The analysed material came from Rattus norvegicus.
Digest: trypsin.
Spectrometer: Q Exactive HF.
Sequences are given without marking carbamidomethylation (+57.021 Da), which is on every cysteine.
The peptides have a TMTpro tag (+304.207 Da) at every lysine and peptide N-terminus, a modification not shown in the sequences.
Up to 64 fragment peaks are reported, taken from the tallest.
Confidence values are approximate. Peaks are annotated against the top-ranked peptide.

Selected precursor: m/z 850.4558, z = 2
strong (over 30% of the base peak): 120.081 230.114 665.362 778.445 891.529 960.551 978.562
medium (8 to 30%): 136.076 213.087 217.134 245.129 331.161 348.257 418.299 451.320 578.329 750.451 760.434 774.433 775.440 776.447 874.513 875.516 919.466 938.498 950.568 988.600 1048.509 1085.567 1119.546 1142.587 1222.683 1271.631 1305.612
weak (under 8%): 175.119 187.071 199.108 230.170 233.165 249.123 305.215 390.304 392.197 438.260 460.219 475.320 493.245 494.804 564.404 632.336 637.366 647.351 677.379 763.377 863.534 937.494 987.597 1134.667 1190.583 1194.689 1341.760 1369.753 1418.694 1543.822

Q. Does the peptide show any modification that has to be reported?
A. No, nothing to report.

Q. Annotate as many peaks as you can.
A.
y2 +PN: 230.114
y3 +T: 331.161
b1 +L: 418.299
b2 +C: 578.329
b3 +S: 665.362
b4 +L: 778.445
b5 +L: 891.529
b6 +S: 978.562
b8 +PF: 1222.683
b9 +F: 1369.753
y2-NH3: 213.087
y4-H2O: 460.219
b3-H2O: 647.351
b4-H2O: 760.434
b6-H2O: 960.551
a1: 390.304
a3: 637.366
a4: 750.451
a5: 863.534
a6: 950.568
a8: 1194.689
a9: 1341.760
internal TP: 199.108
internal PF-CO: 217.134
internal PF: 245.129
internal FT: 249.123
internal PFF: 392.197
internal PFFT: 493.245
Imm-F: 120.081
intact tag: 305.215

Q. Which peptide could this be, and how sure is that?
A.
1. LCSLLSPFFTPN, probability 99%

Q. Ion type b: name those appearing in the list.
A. b1, b2, b3, b4, b5, b6, b8 and b9.